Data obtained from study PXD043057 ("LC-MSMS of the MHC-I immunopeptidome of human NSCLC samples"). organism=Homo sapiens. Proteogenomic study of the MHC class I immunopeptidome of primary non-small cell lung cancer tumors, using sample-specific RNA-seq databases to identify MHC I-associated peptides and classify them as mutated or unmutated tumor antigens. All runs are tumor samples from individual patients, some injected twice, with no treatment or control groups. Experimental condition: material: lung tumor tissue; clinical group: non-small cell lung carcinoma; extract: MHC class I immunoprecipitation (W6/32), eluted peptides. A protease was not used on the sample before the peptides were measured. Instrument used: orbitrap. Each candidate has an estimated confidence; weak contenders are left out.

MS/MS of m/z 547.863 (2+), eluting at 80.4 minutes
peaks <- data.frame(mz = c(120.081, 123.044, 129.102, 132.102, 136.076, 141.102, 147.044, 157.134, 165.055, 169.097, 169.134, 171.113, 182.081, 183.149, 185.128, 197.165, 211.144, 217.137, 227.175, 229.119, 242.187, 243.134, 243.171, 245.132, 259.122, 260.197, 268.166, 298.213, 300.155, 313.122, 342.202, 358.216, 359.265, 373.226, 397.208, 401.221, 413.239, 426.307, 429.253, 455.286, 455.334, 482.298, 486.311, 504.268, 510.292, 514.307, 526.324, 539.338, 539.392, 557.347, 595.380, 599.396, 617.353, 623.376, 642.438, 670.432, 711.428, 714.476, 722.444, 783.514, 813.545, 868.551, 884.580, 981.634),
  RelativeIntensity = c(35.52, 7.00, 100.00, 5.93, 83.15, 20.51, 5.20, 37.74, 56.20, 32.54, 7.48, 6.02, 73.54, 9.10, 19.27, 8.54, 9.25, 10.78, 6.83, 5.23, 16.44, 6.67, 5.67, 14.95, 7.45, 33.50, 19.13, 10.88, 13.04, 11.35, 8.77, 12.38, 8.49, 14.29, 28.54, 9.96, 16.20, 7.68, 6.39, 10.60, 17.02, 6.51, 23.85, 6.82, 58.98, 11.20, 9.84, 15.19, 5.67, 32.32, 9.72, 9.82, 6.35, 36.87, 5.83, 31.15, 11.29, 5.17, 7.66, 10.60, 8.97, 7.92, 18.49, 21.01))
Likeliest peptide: IPAVELIVKL
Conf.: 0.99
Lower-ranked matches: none
Formula: C53H95N11O13
Cleavages seen: 9 of 9
Protein: ATP-dependent RNA helicase DDX18 (DDX18, Q9NVP1)
Protein positions: 235-244
Species: Homo sapiens
Peak labels: 132.102 = y1+; 183.149 = a2+; 211.144 = b2+; 242.187 = y2-H2O+; 243.171 = y2-NH3+; 260.197 = y2+; 359.265 = y3+; 482.298 = a5+; 510.292 = b5+; 595.380 = a6+; 623.376 = b6+; 714.476 = y6+; 813.545 = y7+; 884.580 = y8+; 981.634 = y9+
Probable co-eluting peptide: AILKMILMY, charge 2, m/z 548.32; its peaks: 182.081 = y1+; 185.128 = b2+; 298.213 = b3+; 313.122 = y2+; 426.307 = b4+; 557.347 = b5+; 670.432 = b6+; 783.514 = b7+